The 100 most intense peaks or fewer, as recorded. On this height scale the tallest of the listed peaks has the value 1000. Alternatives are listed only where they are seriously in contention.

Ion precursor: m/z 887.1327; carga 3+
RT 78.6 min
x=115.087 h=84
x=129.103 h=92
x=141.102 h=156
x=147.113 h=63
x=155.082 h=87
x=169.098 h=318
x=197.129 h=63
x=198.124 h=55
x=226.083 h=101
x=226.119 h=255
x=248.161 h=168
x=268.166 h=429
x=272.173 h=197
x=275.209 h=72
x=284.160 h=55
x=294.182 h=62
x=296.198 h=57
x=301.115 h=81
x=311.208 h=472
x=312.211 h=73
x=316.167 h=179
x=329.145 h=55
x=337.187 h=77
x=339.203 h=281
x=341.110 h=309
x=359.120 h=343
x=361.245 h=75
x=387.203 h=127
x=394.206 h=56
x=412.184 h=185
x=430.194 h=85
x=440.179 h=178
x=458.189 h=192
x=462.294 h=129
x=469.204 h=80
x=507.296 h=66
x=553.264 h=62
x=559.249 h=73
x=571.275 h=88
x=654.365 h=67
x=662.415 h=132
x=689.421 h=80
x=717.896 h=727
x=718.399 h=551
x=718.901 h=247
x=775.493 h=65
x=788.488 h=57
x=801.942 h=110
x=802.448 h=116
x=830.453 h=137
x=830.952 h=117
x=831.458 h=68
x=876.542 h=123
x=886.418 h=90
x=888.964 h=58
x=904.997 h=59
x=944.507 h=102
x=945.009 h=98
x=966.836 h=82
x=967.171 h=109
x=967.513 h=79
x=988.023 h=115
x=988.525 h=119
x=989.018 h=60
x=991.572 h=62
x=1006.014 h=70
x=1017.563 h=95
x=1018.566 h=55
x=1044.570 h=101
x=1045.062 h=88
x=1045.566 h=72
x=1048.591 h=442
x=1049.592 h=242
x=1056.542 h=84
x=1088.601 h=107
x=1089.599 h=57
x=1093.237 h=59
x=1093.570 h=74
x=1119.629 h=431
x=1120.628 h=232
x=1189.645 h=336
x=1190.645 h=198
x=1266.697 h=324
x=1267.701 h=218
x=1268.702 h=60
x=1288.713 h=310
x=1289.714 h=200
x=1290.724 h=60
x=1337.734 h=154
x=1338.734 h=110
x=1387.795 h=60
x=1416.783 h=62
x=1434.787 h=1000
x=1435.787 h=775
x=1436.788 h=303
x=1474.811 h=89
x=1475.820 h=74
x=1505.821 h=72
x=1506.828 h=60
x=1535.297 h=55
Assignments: [(147.11, "y1"), (275.21, "y2"), (689.42, "y6"), (788.49, "y7"), (1017.56, "y9"), (1088.60, "y10"), (1189.65, "y11"), (1288.71, "y12"), (1387.80, "y13"), (1474.81, "y14"), (801.94, "y15(2+)"), (830.45, "y16(2+)"), (944.51, "y18(2+)"), (988.02, "y19(2+)"), (1044.57, "y20(2+)"), (359.12, "b3"), (458.19, "b4"), (571.28, "b5"), (129.10, "y1-H2O"), (226.08, "b2-H2O"), (341.11, "b3-H2O"), (440.18, "b4-H2O"), (553.26, "b5-H2O"), (430.19, "a4"), (301.12, "int(N[Deamidated]GQ)"), (329.15, "int(NDV)"), (802.45, "y15(2+) M+1"), (830.95, "y16(2+) M+1"), (831.46, "y16(2+) M+2"), (945.01, "y18(2+) M+1"), (988.53, "y19(2+) M+1"), (989.02, "y19(2+) M+2"), (1018.57, "y9 M+1"), (1089.60, "y10 M+1"), (1190.65, "y11 M+1"), (1289.71, "y12 M+1"), (1290.72, "y12 M+2"), (1475.82, "y14 M+1")]
Top candidate: ENDVIISIN[Deamidated]GQSVVTANDVSDVIKK at M+1
Confidence: probable
Bonds covered: 17 of 24; Organism: Mus musculus; Observed mass: 2658.376 Da (M+1 peak); Residues whose order the peaks leave open: E1-D3, I8-N9, N17-D18, S20-I23

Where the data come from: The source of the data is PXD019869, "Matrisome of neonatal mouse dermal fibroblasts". The analysed material came from Mus musculus. Sample details: material: extracellular matrix deposited by neonatal dermal fibroblasts; genotype: wild type; extract: decellularized matrix, urea solubilized, deglycosylated, Lys-C/trypsin digest. The digesting enzyme was trypsin. Data were collected on LTQ Orbitrap Velos.